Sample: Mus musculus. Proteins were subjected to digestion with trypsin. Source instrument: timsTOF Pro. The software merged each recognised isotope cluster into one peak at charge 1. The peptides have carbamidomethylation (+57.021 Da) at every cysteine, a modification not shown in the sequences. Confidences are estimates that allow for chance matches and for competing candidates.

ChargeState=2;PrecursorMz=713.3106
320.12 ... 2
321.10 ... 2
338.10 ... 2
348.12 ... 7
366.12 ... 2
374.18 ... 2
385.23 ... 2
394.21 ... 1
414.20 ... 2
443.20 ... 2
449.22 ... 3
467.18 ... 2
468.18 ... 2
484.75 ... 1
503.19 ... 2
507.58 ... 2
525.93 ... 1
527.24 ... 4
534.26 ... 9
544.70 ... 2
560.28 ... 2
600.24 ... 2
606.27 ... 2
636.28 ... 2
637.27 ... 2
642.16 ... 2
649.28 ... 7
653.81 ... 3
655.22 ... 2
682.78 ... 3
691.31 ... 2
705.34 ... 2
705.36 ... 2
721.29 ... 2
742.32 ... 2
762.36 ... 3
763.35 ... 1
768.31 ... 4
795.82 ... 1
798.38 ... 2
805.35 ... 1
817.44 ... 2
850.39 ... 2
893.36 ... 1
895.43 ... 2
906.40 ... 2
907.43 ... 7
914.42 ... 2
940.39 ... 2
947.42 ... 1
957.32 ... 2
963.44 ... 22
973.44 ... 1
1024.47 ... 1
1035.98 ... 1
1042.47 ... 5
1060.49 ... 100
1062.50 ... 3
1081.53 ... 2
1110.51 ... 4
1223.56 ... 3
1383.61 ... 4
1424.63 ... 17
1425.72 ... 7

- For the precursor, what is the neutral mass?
  Multiplying (m/z − 1.00728) by 2 gives a neutral mass of 1424.607 Da.

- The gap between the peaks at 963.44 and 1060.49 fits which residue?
  The match is proline (P): gap 97.05, residue mass 97.05.

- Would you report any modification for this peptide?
  None.

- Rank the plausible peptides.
  1. DSYPGGSIDSGNKE | 99%

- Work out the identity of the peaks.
  348.12  b3-H2O
366.12  b3
527.24  int. PGGSID
534.26  y5
649.28  y6
762.36  y7
906.40  y9
963.44  y10
1042.47  y11-H2O
1060.49  y11
1223.56  y12

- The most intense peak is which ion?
  m/z 1060.49: y11, the last 11 residues (PGGSIDSGNKE), charge 1+.

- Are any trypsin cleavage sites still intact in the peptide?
  1 missed: after K13.